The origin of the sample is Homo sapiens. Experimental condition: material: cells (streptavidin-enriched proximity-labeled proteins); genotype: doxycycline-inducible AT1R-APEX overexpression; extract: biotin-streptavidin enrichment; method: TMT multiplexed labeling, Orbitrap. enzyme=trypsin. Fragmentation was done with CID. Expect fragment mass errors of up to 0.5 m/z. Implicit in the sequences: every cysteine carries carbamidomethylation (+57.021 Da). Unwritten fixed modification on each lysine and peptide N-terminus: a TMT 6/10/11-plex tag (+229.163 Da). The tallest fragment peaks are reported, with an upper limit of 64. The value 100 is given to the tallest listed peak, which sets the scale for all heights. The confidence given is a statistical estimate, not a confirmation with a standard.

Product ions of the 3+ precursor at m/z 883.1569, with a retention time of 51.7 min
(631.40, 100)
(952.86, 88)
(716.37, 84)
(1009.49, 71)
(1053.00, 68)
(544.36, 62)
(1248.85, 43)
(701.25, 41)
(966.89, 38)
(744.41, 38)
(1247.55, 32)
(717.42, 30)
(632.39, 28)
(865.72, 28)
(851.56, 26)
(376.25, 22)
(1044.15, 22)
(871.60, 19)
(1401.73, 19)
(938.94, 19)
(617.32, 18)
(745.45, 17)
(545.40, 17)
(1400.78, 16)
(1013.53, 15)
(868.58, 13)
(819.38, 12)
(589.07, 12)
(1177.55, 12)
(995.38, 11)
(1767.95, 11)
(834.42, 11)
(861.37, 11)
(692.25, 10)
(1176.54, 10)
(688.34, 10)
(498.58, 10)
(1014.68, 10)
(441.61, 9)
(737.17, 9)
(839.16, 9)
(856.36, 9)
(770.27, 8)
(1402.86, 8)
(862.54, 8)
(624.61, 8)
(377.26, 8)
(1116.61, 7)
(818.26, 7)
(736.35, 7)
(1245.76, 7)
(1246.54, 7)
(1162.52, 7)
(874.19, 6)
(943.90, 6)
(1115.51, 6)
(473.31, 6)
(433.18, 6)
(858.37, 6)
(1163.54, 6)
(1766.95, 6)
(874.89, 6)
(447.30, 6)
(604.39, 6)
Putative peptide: AATSGVPSIYAPSTYAHLSPAK
Match confidence: confident
PTMs: only the fixed ones | Bonds covered: 13 of 21 | Source protein: Lipolysis-stimulated lipoprotein receptor (LSR, Q86X29) | Position in protein: 314-335 | Species: Homo sapiens | Precursor neutral mass: 2646.449 Da | Stretches of unproven order: A1-T3, S4-G5, P7-I9, P12-T14, Y15-A16
Peak annotations:
ion	m/z
y1	376.25
y2	447.30
y3	544.36
y4	631.40
y5	744.41
y8	1115.51
y11	1400.78
y11^2	701.25
y12^2	736.35
y13^2	818.26
y16^2	966.89
b3	473.31
b5	617.32
b9	1013.53
b10	1176.54
b11	1247.55
b11^2	624.61
b16	1766.95
b17^2	952.86
b18^2	1009.49
b19^2	1053.00
a6	688.34
b6 or b13^2	716.37
y1 iso1	377.26
y3 iso1	545.40
y4 iso1	632.39
y5 iso1	745.45
b9 iso1	1014.68